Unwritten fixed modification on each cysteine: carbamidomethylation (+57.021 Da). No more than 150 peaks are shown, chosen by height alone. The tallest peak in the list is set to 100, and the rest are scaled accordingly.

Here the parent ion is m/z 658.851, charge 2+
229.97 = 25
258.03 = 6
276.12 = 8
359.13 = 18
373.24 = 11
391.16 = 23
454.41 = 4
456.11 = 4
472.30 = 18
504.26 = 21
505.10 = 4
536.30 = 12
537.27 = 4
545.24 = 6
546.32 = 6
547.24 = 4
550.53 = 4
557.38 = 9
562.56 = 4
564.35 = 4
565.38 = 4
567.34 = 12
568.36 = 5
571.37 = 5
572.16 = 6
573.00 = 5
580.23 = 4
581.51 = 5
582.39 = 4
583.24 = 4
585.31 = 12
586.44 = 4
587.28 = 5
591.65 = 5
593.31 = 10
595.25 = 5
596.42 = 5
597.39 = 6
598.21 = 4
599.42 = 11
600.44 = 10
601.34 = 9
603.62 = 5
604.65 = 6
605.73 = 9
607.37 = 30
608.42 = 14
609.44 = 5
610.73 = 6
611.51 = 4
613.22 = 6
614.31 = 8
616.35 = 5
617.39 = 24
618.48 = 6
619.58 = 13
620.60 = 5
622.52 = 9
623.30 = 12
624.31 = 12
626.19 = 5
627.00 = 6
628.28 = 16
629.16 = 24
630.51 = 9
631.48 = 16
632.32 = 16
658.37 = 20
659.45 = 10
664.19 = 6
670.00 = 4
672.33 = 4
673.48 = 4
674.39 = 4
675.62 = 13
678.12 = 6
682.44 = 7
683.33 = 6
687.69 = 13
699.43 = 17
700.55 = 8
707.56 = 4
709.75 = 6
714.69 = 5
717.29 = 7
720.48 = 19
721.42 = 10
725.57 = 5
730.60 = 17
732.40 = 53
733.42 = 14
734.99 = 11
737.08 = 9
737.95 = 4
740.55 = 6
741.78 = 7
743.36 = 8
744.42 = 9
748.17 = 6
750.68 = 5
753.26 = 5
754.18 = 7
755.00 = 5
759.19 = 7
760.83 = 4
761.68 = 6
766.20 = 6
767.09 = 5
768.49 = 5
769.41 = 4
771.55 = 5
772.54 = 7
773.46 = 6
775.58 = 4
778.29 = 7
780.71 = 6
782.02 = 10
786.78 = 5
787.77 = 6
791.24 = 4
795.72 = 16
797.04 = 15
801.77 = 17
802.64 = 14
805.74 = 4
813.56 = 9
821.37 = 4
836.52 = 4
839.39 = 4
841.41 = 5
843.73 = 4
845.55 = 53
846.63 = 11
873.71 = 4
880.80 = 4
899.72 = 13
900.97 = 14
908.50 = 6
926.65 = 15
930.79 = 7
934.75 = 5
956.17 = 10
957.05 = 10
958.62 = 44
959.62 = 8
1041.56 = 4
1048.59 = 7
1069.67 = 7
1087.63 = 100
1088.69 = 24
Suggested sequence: TQELLDILDEK
Probability: 0.99
Mods: none
Bond coverage: 8 of 10
Organism: Gallus gallus
Measured neutral mass: 1315.687 Da
Order not shown by the fragments: T1-Q2, E10-K11
Peak identities:
276.12,y2
359.13,b3
373.24,y3-18
391.16,y3
472.30,b4
504.26,y4
505.10,y4 isotope
557.38,a5
567.34,b5-18
585.31,b5
586.44,b5 isotope
599.42,y5-18 or y10-18^2
617.39,y5
618.48,y5 isotope
682.44,b6-18
732.40,y6
733.42,y6 isotope
813.56,b7
845.55,y7
846.63,y7 isotope
908.50,b8-18
926.65,b8
958.62,y8
959.62,y8 isotope
1041.56,b9
1087.63,y9
1088.69,y9 isotope

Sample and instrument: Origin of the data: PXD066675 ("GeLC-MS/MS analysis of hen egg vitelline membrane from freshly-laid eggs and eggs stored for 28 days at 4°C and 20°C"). The sample under study is from Gallus gallus. The sample: strain: Lohmann Tradition laying hens; material: egg vitelline membrane; time: 28 days storage; treatment: storage at 4 °C. Protease for the digest: trypsin. Mass spectrometer: LTQ Orbitrap Velos. Fragment masses are of low resolution, good to about 0.5 m/z.